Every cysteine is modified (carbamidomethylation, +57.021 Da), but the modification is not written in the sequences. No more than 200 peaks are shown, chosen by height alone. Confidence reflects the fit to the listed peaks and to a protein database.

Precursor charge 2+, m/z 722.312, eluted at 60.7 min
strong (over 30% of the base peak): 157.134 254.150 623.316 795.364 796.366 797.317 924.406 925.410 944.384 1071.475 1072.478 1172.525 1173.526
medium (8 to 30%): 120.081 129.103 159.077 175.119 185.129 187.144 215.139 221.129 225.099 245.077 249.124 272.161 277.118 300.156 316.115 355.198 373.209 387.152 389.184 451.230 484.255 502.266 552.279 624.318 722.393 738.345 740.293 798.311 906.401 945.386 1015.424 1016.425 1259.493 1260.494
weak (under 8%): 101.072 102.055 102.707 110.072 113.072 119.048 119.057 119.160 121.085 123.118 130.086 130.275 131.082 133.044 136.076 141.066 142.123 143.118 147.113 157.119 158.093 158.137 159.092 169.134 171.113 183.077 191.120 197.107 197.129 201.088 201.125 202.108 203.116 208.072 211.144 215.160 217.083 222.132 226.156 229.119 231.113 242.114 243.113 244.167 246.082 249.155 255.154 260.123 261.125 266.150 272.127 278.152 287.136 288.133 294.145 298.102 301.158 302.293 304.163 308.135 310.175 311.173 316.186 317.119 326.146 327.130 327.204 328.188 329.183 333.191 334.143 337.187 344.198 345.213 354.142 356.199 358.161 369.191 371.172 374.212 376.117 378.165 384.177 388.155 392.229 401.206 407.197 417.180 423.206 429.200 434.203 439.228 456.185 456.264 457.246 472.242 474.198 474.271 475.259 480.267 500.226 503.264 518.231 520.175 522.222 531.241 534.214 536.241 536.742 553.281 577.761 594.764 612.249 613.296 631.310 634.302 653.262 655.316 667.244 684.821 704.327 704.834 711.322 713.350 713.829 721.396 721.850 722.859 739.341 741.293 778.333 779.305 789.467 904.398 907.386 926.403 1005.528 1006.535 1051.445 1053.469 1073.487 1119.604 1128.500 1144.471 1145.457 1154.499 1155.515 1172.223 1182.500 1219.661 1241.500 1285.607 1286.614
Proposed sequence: AIDEAFGSMDEMK, probability 99%
Mods: none
Chemical formula: C60H94N14O23S2
Calculated monoisotopic mass: 1442.6058 Da
Explained intensity: 24%
Backbone bonds with an ion: 11 of 12
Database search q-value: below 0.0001
Source protein: Superoxide dismutase [Fe] (MSD, D7G8P0)
Position in protein: 186-198
Protein's organism: Ectocarpus siliculosus
Order taken from the database: A1-I2
Annotated peaks:
- 102.055: imm. E
- 120.081: imm. F
- 121.085: imm. F isotope
- 129.103: y1-H2O
- 130.086: y1-NH3
- 147.113: y1
- 157.134: a2
- 158.137: a2 isotope
- 185.129: b2
- 261.125: y2-NH3
- 272.161: a3
- 278.152: y2
- 298.102: int(DEA-H2O)
- 300.156: b3
- 301.158: b3 isotope
- 316.115: int(DEA)
- 317.119: int(DEA) isotope
- 358.161: int(IDE)
- 376.117: int(MDE)
- 389.184: y3-H2O
- 401.206: a4
- 407.197: y3
- 429.200: b4
- 522.222: y4
- 653.262: y5
- 704.327: b7
- 740.293: y6
- 741.293: y6 isotope
- 779.305: y7-H2O
- 797.317: y7
- 904.398: b9-H2O
- 944.384: y8
- 945.386: y8 isotope
- 1015.424: y9
- 1016.425: y9 isotope
- 1144.471: y10
- 1241.500: y11-H2O
- 1259.493: y11
- 1260.494: y11 isotope
Probable second peptide in the scan: GTLTFEGDATFER, charge 2, m/z 722.34; its peaks: b2 159.077, y1 175.119, y2 304.163, b4 373.209, y3 451.230, y4 552.279, y5 623.316, y6 738.345, y7 795.364, y8 924.406, y9 1071.475, y10 1172.525, y11 1285.607

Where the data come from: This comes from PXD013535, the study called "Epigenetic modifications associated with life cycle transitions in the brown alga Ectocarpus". The sample was taken from Ectocarpus siliculosus. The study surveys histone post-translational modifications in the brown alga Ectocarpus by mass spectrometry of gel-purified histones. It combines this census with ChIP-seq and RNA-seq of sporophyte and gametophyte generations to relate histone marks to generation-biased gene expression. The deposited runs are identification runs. Sample details: strain: Ec32; material: histones from isolated nuclei; extract: acid-extracted histones, SDS-PAGE gel band, protease digest. The sample was digested using trypsin. Measured on Q Exactive HF-X (HCD).